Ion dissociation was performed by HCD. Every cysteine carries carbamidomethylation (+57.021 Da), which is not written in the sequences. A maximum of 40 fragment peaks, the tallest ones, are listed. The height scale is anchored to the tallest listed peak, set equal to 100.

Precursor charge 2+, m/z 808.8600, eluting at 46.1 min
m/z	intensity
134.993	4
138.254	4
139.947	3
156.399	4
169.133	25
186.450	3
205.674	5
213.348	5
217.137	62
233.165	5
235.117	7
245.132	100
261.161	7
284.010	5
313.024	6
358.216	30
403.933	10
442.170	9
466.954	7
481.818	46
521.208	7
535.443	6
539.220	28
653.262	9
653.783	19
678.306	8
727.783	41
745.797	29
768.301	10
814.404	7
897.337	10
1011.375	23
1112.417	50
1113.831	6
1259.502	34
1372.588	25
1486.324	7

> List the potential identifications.
IMLFTNEDNPHGND 0.90

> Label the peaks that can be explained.
217.137 is a2 | 233.165 is int LF-CO | 235.117 is int PH | 245.132 is b2 | 261.161 is int LF | 358.216 is b3 | 442.170 is y4 | 521.208 is y5-H2O | 539.220 is y5 | 653.262 is y6 | 768.301 is y7 | 897.337 is y8 | 1011.375 is y9 | 1112.417 is y10 | 1259.502 is y11 | 1372.588 is y12

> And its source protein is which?
X-ray repair cross-complementing protein 6 (XRCC6, P12956), residues 166 to 179.

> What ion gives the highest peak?
The annotation at m/z 245.132 is b2, which stands for the first 2 residues (IM), charge 1+.

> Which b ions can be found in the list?
b2 and b3.

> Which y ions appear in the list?
y4, y5, y6, y7, y8, y9, y10, y11 and y12.